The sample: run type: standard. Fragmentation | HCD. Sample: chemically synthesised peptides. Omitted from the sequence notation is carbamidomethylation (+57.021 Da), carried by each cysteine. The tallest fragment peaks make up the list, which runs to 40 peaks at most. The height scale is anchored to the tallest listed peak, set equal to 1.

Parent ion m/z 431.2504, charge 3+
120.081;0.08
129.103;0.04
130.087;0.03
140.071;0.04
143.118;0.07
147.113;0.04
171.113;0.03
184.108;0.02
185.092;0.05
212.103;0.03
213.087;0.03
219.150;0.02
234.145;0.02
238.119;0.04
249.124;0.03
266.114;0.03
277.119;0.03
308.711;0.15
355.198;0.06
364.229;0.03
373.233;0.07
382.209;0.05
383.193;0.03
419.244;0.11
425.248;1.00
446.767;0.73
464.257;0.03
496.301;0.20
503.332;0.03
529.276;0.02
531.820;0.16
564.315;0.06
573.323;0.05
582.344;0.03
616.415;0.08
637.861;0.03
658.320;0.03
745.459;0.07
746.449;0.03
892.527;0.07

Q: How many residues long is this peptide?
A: 11 residues long.

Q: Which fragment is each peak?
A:
  147.113 y1
  234.145 y2
  503.332 y4
  616.415 y5
  308.711 y5++
  745.459 y6
  373.233 y6++
  892.527 y7
  446.767 y7++
  496.301 y8++
  531.820 y9++
  582.344 y10++
  573.323 b10++
  129.103 y1-H2O
  130.087 y1-NH3
  364.229 y6-H2O++
  212.103 b2-H2O
  213.087 b2-NH3
  382.209 b4-H2O
  383.193 b4-NH3
  529.276 b5-H2O
  658.320 b6-H2O
  464.257 b8-H2O++
  564.315 b10-H2O++
  425.248 precursor-H2O+++
  143.118 internal-AV-CO
  171.113 internal-AV
  249.124 internal-FE-CO
  277.119 internal-FE
  120.081 imm F

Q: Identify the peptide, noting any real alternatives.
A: QTAVFEIRLSK [0.99]

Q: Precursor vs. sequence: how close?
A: Theoretical m/z 431.2505; mass error -0.2 ppm.

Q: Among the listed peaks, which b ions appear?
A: b10.

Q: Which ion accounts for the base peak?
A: What appears at m/z 425.248 is precursor-H2O+++, namely the whole peptide after loss of water.